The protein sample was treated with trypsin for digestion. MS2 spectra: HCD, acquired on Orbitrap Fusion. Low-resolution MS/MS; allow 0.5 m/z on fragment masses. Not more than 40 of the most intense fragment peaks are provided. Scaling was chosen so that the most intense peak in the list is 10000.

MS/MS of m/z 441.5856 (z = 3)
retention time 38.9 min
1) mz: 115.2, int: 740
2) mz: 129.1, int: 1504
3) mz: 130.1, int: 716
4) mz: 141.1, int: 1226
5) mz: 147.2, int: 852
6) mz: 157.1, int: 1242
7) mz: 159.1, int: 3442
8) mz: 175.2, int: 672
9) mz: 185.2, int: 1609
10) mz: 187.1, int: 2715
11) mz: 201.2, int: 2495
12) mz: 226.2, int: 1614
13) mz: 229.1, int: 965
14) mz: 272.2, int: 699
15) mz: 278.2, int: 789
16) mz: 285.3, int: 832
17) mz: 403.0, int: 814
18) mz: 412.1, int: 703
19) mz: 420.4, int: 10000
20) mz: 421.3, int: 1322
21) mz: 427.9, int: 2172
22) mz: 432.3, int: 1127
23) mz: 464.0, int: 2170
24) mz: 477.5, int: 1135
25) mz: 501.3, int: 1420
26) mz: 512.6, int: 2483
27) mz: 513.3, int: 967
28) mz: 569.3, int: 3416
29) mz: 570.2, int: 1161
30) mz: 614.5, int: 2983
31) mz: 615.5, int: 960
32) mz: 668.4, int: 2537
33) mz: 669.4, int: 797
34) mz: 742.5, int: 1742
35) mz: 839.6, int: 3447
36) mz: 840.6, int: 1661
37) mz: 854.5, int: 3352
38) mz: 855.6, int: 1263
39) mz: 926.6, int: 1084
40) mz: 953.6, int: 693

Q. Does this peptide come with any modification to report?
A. No.

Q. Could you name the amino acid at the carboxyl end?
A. Lysine, written K.

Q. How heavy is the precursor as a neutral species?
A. That works out to 1321.735 Da: (m/z − 1.00728) × 3.

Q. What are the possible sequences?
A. GEIPSPQLTRPK, very strong

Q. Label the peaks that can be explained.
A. y1 at 147.2, y4 at 501.3, y5 at 614.5, y6 at 742.5, y7 at 839.6, y7(2+) at 420.4, y8 at 926.6, y8(2+) at 464.0, y9(2+) at 512.6, y10(2+) at 569.3, b2 at 187.1, y1-H2O at 129.1, y2-H2O at 226.2, b8-H2O(2+) at 403.0, a2 at 159.1, a3 at 272.2, y5+i at 615.5, y7+i at 840.6

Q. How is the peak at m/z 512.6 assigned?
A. The ion observed at m/z 512.6 is y9(2+). It represents the last 9 residues (PSPQLTRPK), charge 2+.

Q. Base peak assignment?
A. The signal at m/z 420.4 is annotated y7(2+): the last 7 residues (PQLTRPK), charge 2+.